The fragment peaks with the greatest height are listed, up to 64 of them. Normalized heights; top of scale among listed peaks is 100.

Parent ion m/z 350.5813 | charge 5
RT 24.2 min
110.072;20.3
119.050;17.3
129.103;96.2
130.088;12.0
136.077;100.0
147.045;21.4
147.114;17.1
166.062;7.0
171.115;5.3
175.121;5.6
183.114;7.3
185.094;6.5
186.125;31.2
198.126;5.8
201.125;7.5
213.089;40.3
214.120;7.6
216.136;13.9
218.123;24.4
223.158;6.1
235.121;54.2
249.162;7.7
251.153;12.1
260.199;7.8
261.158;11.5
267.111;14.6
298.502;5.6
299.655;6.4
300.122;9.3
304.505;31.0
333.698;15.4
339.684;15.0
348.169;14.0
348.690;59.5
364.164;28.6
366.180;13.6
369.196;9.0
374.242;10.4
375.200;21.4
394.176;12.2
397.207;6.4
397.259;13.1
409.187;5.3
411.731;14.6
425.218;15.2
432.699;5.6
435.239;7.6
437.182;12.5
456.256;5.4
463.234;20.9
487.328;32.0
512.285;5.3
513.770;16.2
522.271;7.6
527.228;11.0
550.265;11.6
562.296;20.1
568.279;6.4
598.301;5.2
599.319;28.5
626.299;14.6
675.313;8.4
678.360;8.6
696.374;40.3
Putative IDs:
#1 YPHEVPDSKPSDHLK, almost certain
Mods: none
Molecular formula: C78H117N21O25
Precursor error: +9.8 ppm
Backbone bonds with an ion: 10 of 14
Protein match: MAX gene-associated protein (MGA, Q8IWI9)
Species: Homo sapiens
Identified fragments:
mz,ion
136.077,imm. Y
129.103,y(1)-H2O
348.690,y(6)++
696.374,y(6)
304.505,y(8)+++
364.164,internal-PHE
599.319,y(5)
375.200,y(10)+++
463.234,internal-PHEV
110.072,imm. H
562.296,y(10)++
147.114,y(1)
513.770,y(9)++
339.684,y(6)-H2O++
626.299,b(5)
348.169,internal-HEV-H2O
366.180,internal-HEV
397.259,y(3)
437.182,internal-PSDH
130.088,y(1)-NH3
550.265,internal-PSDHL
527.228,b(4)
300.122,internal-PDS
678.360,y(6)-H2O
675.313,internal-PHEVPD
260.199,y(2)
456.256,y(8)++
512.285,y(4)
598.301,a(5)

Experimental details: The sample material stems from Homo sapiens. The proteins had been digested by trypsin. The fragments were produced by HCD.